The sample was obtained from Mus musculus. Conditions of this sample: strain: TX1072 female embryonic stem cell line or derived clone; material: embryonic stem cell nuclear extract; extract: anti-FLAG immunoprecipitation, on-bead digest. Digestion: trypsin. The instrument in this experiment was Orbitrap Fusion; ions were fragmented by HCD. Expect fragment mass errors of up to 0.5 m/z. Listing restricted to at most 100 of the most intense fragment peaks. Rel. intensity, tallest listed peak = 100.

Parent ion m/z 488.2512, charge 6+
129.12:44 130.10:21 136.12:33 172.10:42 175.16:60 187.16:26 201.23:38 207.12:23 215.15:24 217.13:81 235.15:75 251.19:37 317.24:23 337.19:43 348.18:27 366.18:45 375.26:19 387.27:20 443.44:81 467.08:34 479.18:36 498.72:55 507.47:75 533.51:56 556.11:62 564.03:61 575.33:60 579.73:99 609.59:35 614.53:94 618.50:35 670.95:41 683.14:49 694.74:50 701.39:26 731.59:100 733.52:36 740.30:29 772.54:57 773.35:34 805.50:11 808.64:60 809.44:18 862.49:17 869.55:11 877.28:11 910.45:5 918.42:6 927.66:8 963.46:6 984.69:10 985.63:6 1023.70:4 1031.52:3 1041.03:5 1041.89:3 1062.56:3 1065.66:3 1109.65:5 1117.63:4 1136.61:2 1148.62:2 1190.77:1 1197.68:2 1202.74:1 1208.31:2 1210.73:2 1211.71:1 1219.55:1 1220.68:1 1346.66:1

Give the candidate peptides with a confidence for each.
MIDLHPHLNTHGPPHTLQPDRASPSR
Posterior probability: 99%

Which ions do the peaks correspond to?
175.16 -> y1 | 217.13 -> a2 | 337.19 -> y6^2 | 443.44 -> y8^2 | 479.18 -> b8^2 | 507.47 -> y9^2 | 564.03 -> y10^2 | 614.53 -> y11^2 | 694.74 -> y19^3 | 731.59 -> y13^2 | 740.30 -> y20^3 | 808.64 -> y15^2 | 877.28 -> y16^2 | 918.42 -> y17-18^2 | 927.66 -> y17^2 | 984.69 -> y18^2 | 1041.03 -> y19^2 | 1117.63 -> b20-18^2 | 1210.73 -> y11-17 | 1211.71 -> y11-17 iso1

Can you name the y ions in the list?
y1, y6, y8, y9, y10, y11, y13, y15, y16, y17, y18, y19 and y20.

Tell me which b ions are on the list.
b8.